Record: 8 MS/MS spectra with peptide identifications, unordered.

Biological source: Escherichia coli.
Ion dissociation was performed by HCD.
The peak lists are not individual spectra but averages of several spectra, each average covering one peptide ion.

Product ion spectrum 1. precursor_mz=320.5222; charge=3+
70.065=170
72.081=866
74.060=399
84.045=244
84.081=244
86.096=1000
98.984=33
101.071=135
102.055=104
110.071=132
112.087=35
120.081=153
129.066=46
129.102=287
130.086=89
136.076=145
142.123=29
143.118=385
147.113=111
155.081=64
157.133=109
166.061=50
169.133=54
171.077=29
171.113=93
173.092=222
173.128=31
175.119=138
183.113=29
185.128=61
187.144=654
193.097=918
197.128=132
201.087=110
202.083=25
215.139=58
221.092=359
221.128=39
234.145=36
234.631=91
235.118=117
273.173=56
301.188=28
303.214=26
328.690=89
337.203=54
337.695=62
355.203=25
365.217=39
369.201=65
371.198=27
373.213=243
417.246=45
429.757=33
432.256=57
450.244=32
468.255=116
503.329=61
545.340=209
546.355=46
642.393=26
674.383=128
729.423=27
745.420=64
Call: TLAEIREK
Conf.: very high, 99%
Next best: none
Modifications: none; Formula: C41H74N12O14; Stretches of unproven order: R6-E7
Peak annotations:
70.065=170 none
72.081=866 none
74.060=399 y_1++
84.045=244 imm(E-H2O)
84.081=244 imm(K-NH3)
86.096=1000 imm(L/I)
98.984=33 none
101.071=135 none
102.055=104 imm(E)
110.071=132 none
112.087=35 imm(R-NH3)
120.081=153 none
129.066=46 none
129.102=287 y_1-H2O
130.086=89 y_1-NH3
136.076=145 none
142.123=29 none
143.118=385 none
147.113=111 y_1
155.081=64 none
157.133=109 none
166.061=50 none
169.133=54 none
171.077=29 none
171.113=93 none
173.092=222 none
173.128=31 none
175.119=138 none
183.113=29 none
185.128=61 none
187.144=654 a_2
193.097=918 none
197.128=132 b_2-H2O
201.087=110 none
202.083=25 none
215.139=58 b_2
221.092=359 none
221.128=39 none
234.145=36 none
234.631=91 none
235.118=117 none
273.173=56 y_4++
301.188=28 none
303.214=26 none
328.690=89 y_5-H2O++
337.203=54 none
337.695=62 y_5++
355.203=25 none
365.217=39 none
369.201=65 none
371.198=27 none
373.213=243 y_6++
417.246=45 none
429.757=33 y_7++
432.256=57 y_3
450.244=32 none
468.255=116 none
503.329=61 none
545.340=209 y_4
546.355=46 none
642.393=26 none
674.383=128 y_5
729.423=27 none
745.420=64 y_6

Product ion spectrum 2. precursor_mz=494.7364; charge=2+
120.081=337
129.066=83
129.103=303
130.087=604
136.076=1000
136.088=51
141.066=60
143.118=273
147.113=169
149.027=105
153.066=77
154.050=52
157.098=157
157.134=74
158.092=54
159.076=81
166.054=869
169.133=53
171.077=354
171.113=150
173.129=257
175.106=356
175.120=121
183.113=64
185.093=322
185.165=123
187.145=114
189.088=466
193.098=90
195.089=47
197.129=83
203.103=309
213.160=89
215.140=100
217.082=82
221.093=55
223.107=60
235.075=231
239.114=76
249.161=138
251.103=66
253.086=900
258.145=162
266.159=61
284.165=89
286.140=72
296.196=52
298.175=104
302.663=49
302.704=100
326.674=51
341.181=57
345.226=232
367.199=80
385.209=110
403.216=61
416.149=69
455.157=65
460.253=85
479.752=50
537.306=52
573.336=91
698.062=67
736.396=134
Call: TTLSLGYSM[+15.9949]
Conf.: very high, 99%
Next best: none
Modifications: oxidation on M9; Formula: C42H69N9O16S; Stretches of unproven order: L3-S4, L5-G6
Peak annotations:
120.081=337 none
129.066=83 none
129.103=303 none
130.087=604 none
136.076=1000 imm(Y)
136.088=51 none
141.066=60 none
143.118=273 int. LG-CO
147.113=169 none
149.027=105 none
153.066=77 none
154.050=52 none
157.098=157 none
157.134=74 none
158.092=54 none
159.076=81 none
166.054=869 y_1
169.133=53 none
171.077=354 none
171.113=150 int. LG
173.129=257 none
175.106=356 a_2
175.120=121 none
183.113=64 none
185.093=322 b_2-H2O
185.165=123 none
187.145=114 int. TL-CO
189.088=466 y_2-CH4SO
193.098=90 int. GY-CO
195.089=47 none
197.129=83 int. TL-H2O
203.103=309 b_2
213.160=89 none
215.140=100 int. TL
217.082=82 none
221.093=55 int. GY
223.107=60 int. YS-CO
235.075=231 y_2-H2O
239.114=76 none
249.161=138 none
251.103=66 int. YS
253.086=900 y_2
258.145=162 int. SLG
266.159=61 none
284.165=89 none
286.140=72 none
296.196=52 none
298.175=104 b_3-H2O
302.663=49 none
302.704=100 none
326.674=51 none
341.181=57 none
345.226=232 none
367.199=80 none
385.209=110 b_4-H2O
403.216=61 b_4
416.149=69 y_3
455.157=65 y_4-H2O
460.253=85 none
479.752=50 none
537.306=52 none
573.336=91 none
698.062=67 none
736.396=134 b_7

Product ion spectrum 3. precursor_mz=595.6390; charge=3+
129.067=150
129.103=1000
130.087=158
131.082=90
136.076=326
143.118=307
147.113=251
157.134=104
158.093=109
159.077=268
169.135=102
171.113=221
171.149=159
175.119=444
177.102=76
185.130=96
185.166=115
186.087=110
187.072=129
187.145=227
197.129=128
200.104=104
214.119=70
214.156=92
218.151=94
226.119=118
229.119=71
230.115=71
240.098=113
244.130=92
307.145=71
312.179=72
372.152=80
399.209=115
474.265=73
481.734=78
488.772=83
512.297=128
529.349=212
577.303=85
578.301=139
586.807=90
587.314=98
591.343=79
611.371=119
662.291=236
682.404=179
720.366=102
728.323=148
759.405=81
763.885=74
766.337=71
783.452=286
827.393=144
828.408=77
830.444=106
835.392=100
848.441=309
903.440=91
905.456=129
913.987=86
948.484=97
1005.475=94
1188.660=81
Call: TGTLTQDKIVLENHTD
Conf.: high, 90%
Next best: none
Modifications: none; Formula: C75H125N21O29; Stretches of unproven order: T1-G2, T3-I9, L11-N13, H14-D16
Peak annotations:
129.067=150 none
129.103=1000 none
130.087=158 none
131.082=90 a_2
136.076=326 none
143.118=307 none
147.113=251 none
157.134=104 none
158.093=109 none
159.077=268 b_2
169.135=102 none
171.113=221 none
171.149=159 none
175.119=444 none
177.102=76 none
185.130=96 none
185.166=115 none
186.087=110 none
187.072=129 none
187.145=227 none
197.129=128 none
200.104=104 none
214.119=70 none
214.156=92 none
218.151=94 none
226.119=118 none
229.119=71 none
230.115=71 none
240.098=113 none
244.130=92 none
307.145=71 none
312.179=72 none
372.152=80 y_3
399.209=115 none
474.265=73 none
481.734=78 none
488.772=83 none
512.297=128 none
529.349=212 none
577.303=85 none
578.301=139 none
586.807=90 none
587.314=98 none
591.343=79 none
611.371=119 none
662.291=236 none
682.404=179 none
720.366=102 none
728.323=148 y_6
759.405=81 none
763.885=74 none
766.337=71 none
783.452=286 none
827.393=144 y_7
828.408=77 b_8-NH3
830.444=106 none
835.392=100 none
848.441=309 none
903.440=91 none
905.456=129 none
913.987=86 none
948.484=97 none
1005.475=94 none
1188.660=81 none

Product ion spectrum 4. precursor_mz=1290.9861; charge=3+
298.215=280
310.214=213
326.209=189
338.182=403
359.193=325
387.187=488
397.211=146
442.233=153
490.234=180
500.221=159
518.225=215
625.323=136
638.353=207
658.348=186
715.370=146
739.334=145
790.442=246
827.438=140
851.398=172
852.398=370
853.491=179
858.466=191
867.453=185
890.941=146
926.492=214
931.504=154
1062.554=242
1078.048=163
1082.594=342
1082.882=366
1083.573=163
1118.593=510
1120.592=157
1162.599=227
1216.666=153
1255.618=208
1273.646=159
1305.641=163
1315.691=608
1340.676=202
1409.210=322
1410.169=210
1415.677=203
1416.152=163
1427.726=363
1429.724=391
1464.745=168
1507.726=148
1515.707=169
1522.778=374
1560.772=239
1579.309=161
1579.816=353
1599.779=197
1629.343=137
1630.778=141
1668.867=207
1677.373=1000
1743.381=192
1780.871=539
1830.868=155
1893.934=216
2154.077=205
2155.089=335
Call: TDGLMPVIVQHAVSGEVLMLGYMNPEALDRTIESGK
Conf.: high, 90%
Next best: none
Modifications: none; Formula: C168H276N44O54S3; Stretches of unproven order: T1-L4, P6-V7, A12-V13, S14-V17, L18-M19, G21-Y22, P25-D29, R30-K36
Peak annotations:
298.215=280 none
310.214=213 int. PVI
326.209=189 none
338.182=403 none
359.193=325 a_4
387.187=488 b_4
397.211=146 none
442.233=153 none
490.234=180 a_5
500.221=159 b_5-H2O
518.225=215 b_5
625.323=136 none
638.353=207 none
658.348=186 y_12++
715.370=146 y_13++
739.334=145 none
790.442=246 y_7
827.438=140 b_8
851.398=172 none
852.398=370 none
853.491=179 none
858.466=191 none
867.453=185 b_17++
890.941=146 y_16++
926.492=214 b_9
931.504=154 none
1062.554=242 none
1078.048=163 none
1082.594=342 none
1082.882=366 none
1083.573=163 none
1118.593=510 none
1120.592=157 none
1162.599=227 none
1216.666=153 none
1255.618=208 y_23++
1273.646=159 none
1305.641=163 none
1315.691=608 y_12
1340.676=202 y_25++
1409.210=322 y_26++
1410.169=210 none
1415.677=203 none
1416.152=163 none
1427.726=363 none
1429.724=391 y_13
1464.745=168 y_27-NH3++
1507.726=148 none
1515.707=169 none
1522.778=374 y_28++
1560.772=239 y_14
1579.309=161 y_29++
1579.816=353 y_29++ iso1
1599.779=197 none
1629.343=137 none
1630.778=141 none
1668.867=207 y_31-NH3++
1677.373=1000 y_31++
1743.381=192 none
1780.871=539 y_16
1830.868=155 none
1893.934=216 y_17
2154.077=205 none
2155.089=335 none

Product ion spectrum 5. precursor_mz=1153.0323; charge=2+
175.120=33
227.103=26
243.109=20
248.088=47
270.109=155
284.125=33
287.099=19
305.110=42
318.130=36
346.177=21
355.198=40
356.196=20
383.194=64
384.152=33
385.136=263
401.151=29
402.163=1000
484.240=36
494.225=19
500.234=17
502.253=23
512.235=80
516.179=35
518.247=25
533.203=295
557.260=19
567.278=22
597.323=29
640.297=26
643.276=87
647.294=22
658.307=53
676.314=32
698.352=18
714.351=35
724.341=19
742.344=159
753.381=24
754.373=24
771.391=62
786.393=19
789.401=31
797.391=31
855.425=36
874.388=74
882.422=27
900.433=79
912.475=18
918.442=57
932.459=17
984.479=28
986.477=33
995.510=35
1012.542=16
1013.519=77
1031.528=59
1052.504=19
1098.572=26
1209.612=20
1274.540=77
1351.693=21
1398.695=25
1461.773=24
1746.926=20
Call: TTDVTGTIELPEGVEMVMPGDN
Conf.: high, 90%
Next best: none
Modifications: none; Formula: C96H157N23O38S2; Stretches of unproven order: T1-D3, V4-T5, G6-T7, P11-V17, D21-N22
Peak annotations:
175.120=33 none
227.103=26 int. PE
243.109=20 none
248.088=47 y_2
270.109=155 int. PGD
284.125=33 int. PEG
287.099=19 y_3-H2O
305.110=42 y_3
318.130=36 b_3
346.177=21 none
355.198=40 none
356.196=20 none
383.194=64 int. PEGV
384.152=33 y_4-H2O
385.136=263 y_4-NH3
401.151=29 int. MPGD
402.163=1000 y_4
484.240=36 none
494.225=19 none
500.234=17 b_5-H2O
502.253=23 none
512.235=80 int. PEGVE
516.179=35 y_5-NH3
518.247=25 b_5
533.203=295 y_5
557.260=19 b_6-H2O
567.278=22 none
597.323=29 none
640.297=26 none
643.276=87 int. PEGVEM
647.294=22 none
658.307=53 b_7-H2O
676.314=32 b_7
698.352=18 none
714.351=35 none
724.341=19 none
742.344=159 none
753.381=24 none
754.373=24 none
771.391=62 b_8-H2O
786.393=19 none
789.401=31 b_8
797.391=31 none
855.425=36 none
874.388=74 none
882.422=27 none
900.433=79 b_9-H2O
912.475=18 none
918.442=57 b_9
932.459=17 none
984.479=28 none
986.477=33 none
995.510=35 none
1012.542=16 none
1013.519=77 b_10-H2O
1031.528=59 b_10
1052.504=19 none
1098.572=26 none
1209.612=20 none
1274.540=77 y_12
1351.693=21 none
1398.695=25 none
1461.773=24 none
1746.926=20 none

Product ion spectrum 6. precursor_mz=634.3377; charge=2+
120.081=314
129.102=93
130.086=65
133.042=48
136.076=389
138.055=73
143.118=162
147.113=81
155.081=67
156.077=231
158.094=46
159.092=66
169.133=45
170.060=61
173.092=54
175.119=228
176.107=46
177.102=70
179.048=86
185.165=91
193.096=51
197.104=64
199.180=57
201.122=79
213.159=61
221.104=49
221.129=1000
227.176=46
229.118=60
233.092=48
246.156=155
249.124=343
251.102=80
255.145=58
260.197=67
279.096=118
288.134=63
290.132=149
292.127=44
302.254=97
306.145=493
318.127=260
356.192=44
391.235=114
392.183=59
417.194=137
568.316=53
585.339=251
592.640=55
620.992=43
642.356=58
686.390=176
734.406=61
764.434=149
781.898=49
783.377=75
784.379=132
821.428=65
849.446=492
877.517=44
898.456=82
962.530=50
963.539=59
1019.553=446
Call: TFGIYTPLEAR
Conf.: very high, 99%
Next best: none
Modifications: none; Formula: C59H90N14O17; Stretches of unproven order: T1-F2, P7-E9
Peak annotations:
120.081=314 imm(F)
129.102=93 none
130.086=65 none
133.042=48 none
136.076=389 imm(Y)
138.055=73 none
143.118=162 none
147.113=81 none
155.081=67 none
156.077=231 none
158.094=46 y_1-NH3
159.092=66 none
169.133=45 none
170.060=61 none
173.092=54 none
175.119=228 y_1
176.107=46 none
177.102=70 none
179.048=86 none
185.165=91 none
193.096=51 none
197.104=64 none
199.180=57 none
201.122=79 none
213.159=61 none
221.104=49 none
221.129=1000 a_2
227.176=46 none
229.118=60 none
233.092=48 none
246.156=155 y_2
249.124=343 b_2
251.102=80 none
255.145=58 none
260.197=67 none
279.096=118 none
288.134=63 b_3-H2O
290.132=149 none
292.127=44 none
302.254=97 none
306.145=493 b_3
318.127=260 none
356.192=44 none
391.235=114 none
392.183=59 none
417.194=137 none
568.316=53 none
585.339=251 y_5
592.640=55 none
620.992=43 none
642.356=58 none
686.390=176 y_6
734.406=61 none
764.434=149 none
781.898=49 none
783.377=75 none
784.379=132 none
821.428=65 none
849.446=492 y_7
877.517=44 none
898.456=82 none
962.530=50 y_8
963.539=59 y_8 iso1
1019.553=446 y_9

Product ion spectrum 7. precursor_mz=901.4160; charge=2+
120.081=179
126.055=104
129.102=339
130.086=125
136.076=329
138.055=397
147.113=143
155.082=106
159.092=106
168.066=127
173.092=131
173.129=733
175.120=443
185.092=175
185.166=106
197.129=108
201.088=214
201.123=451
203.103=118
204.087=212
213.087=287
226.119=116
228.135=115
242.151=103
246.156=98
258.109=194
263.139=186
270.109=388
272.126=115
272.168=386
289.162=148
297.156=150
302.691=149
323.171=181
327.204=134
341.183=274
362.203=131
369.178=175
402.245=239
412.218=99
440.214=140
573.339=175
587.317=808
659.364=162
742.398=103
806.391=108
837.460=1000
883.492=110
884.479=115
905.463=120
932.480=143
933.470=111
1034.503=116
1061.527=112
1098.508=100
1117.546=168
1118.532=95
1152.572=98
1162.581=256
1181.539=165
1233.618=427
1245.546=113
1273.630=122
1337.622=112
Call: TVAEGVM[+15.9949]EYM[+15.9949]AWLNR
Conf.: very high, 99%
Next best: none
Modifications: oxidation on M7 and oxidation on M10; Formula: C78H120N20O25S2; Stretches of unproven order: T1-V2, A3-V6, E8-Y9, A11-W12
Peak annotations:
120.081=179 none
126.055=104 none
129.102=339 none
130.086=125 none
136.076=329 imm(Y)
138.055=397 none
147.113=143 none
155.082=106 none
159.092=106 imm(W)
168.066=127 none
173.092=131 none
173.129=733 a_2
175.120=443 y_1
185.092=175 none
185.166=106 none
197.129=108 none
201.088=214 none
201.123=451 b_2
203.103=118 none
204.087=212 none
213.087=287 none
226.119=116 none
228.135=115 none
242.151=103 none
246.156=98 none
258.109=194 int. AEG
263.139=186 none
270.109=388 none
272.126=115 none
272.168=386 none
289.162=148 y_2
297.156=150 none
302.691=149 none
323.171=181 none
327.204=134 none
341.183=274 none
362.203=131 none
369.178=175 none
402.245=239 y_3
412.218=99 none
440.214=140 b_5-H2O
573.339=175 none
587.317=808 none
659.364=162 y_5
742.398=103 y_6-CH4SO
806.391=108 y_6
837.460=1000 none
883.492=110 none
884.479=115 none
905.463=120 y_7-CH4SO
932.480=143 none
933.470=111 none
1034.503=116 y_8-CH4SO
1061.527=112 none
1098.508=100 y_8
1117.546=168 none
1118.532=95 none
1152.572=98 none
1162.581=256 none
1181.539=165 y_9-CH4SO
1233.618=427 none
1245.546=113 y_9
1273.630=122 none
1337.622=112 y_11-CH4SO

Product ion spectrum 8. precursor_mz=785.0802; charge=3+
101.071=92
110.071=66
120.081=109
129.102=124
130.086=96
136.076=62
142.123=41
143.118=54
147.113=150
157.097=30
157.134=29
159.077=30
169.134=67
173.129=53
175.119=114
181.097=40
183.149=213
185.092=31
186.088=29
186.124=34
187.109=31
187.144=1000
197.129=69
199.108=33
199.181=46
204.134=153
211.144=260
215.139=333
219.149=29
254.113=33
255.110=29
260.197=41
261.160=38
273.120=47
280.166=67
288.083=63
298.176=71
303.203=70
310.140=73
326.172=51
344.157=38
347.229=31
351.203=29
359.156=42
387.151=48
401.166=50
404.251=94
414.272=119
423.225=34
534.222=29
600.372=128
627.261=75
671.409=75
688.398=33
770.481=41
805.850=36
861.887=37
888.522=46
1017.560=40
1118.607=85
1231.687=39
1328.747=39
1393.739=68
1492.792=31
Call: TIIGDDVFVGSDTQLVAPVTVGK with a sodium ion in place of a proton (+21.982 Da); the site is not settled
Conf.: very high, 99%
Next best: none
Peak annotations:
101.071=92 imm(Q)
110.071=66 none
120.081=109 imm(F)
129.102=124 y_1-H2O
130.086=96 y_1-NH3
136.076=62 none
142.123=41 none
143.118=54 none
147.113=150 y_1
157.097=30 int. VG
157.134=29 none
159.077=30 none
169.134=67 none
173.129=53 none
175.119=114 none
181.097=40 none
183.149=213 none
185.092=31 none
186.088=29 none
186.124=34 y_2-H2O
187.109=31 y_2-NH3
187.144=1000 a_2
197.129=69 b_2-H2O
199.108=33 none
199.181=46 none
204.134=153 y_2
211.144=260 none
215.139=333 b_2
219.149=29 none
254.113=33 none
255.110=29 none
260.197=41 none
261.160=38 none
273.120=47 none
280.166=67 int. PVT-H2O
288.083=63 int. GDD
298.176=71 int. PVT
303.203=70 y_3
310.140=73 none
326.172=51 none
344.157=38 none
347.229=31 none
351.203=29 none
359.156=42 none
387.151=48 int. GDDV
401.166=50 int. IGDD
404.251=94 y_4
414.272=119 none
423.225=34 none
534.222=29 none
600.372=128 y_6
627.261=75 none
671.409=75 y_7
688.398=33 none
770.481=41 y_8
805.850=36 none
861.887=37 none
888.522=46 none
1017.560=40 none
1118.607=85 none
1231.687=39 none
1328.747=39 none
1393.739=68 y_14
1492.792=31 y_15